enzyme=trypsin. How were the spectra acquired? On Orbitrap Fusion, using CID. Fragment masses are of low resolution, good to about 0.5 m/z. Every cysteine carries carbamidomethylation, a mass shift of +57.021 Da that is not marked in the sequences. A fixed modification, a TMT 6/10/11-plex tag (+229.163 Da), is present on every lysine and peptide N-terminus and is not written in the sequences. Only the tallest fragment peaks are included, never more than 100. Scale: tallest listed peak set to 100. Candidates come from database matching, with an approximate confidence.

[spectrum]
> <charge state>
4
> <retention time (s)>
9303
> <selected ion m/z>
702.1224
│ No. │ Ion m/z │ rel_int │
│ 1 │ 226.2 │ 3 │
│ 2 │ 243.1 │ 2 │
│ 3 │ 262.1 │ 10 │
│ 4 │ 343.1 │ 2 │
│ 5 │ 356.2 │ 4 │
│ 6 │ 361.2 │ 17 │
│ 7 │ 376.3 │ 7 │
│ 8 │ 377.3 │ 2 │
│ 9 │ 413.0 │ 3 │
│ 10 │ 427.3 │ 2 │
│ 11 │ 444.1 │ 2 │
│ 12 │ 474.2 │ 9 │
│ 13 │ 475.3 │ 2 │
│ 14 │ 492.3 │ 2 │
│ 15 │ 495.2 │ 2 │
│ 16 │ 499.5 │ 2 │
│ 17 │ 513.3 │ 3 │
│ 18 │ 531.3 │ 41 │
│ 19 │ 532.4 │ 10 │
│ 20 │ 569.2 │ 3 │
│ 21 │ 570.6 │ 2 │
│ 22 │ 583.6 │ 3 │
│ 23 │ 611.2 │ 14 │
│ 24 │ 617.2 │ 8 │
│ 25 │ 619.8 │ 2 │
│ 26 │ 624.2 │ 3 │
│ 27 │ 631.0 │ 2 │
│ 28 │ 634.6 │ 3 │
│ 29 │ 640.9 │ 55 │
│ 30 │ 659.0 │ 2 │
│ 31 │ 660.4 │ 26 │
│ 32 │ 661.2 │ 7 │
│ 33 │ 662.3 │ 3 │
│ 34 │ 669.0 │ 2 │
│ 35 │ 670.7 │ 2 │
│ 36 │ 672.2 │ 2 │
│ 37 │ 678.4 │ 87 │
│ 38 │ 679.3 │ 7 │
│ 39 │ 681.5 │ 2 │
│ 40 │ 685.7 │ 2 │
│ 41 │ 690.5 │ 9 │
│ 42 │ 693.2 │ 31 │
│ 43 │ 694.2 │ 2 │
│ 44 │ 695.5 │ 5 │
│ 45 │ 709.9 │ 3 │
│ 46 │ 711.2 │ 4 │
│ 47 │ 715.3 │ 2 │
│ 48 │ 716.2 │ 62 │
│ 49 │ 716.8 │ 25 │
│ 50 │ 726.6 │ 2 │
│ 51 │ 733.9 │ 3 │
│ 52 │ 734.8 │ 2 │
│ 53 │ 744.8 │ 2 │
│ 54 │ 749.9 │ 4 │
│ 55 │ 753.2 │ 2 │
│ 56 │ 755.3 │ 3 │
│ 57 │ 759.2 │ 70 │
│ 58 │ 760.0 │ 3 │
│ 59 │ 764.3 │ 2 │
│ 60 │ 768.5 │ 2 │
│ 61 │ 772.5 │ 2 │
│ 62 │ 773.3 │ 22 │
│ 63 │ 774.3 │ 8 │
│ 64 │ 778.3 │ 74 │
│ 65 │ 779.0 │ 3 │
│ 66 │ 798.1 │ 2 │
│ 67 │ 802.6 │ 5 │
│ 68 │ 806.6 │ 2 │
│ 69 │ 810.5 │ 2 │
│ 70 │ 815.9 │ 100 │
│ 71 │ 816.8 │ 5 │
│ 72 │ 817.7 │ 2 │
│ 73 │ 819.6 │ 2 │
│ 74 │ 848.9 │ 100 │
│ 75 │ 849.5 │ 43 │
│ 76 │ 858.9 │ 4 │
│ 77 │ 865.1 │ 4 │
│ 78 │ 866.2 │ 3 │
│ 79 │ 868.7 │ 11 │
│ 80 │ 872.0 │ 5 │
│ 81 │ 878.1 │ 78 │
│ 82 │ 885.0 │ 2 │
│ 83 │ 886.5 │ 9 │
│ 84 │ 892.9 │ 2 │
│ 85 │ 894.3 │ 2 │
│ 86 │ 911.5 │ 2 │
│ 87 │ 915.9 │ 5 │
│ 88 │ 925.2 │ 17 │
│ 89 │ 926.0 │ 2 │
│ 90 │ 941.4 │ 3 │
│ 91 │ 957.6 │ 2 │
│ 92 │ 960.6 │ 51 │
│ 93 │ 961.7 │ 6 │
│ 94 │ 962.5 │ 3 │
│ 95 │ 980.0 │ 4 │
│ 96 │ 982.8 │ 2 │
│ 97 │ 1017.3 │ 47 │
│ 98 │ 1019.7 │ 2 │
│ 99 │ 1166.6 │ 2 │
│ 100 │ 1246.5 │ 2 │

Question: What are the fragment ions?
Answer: [(262.1, "y2 +SR"), (361.2, "y3 +V"), (474.2, "y4 +L"), (531.3, "y5 +G"), (660.4, "y6 +E"), (773.3, "y7 +L"), (886.5, "y8 +L"), (1019.7, "y21^2+"), (960.6, "b19^2+"), (1017.3, "b20^2+ +L"), (513.3, "y5-H2O"), (716.8, "y22-H2O^3+"), (911.5, "a9"), (868.7, "b17^2+ or y16-NH3^2+"), (925.2, "b18^2+ or y18-H2O^2+"), (475.3, "y4 iso1"), (532.4, "y5 iso1"), (661.2, "y6 iso1"), (774.3, "y7 iso1")]

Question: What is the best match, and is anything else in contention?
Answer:
#1 QGAPGQGGGGGLSHEDTLALLEGLVSR, probability 98%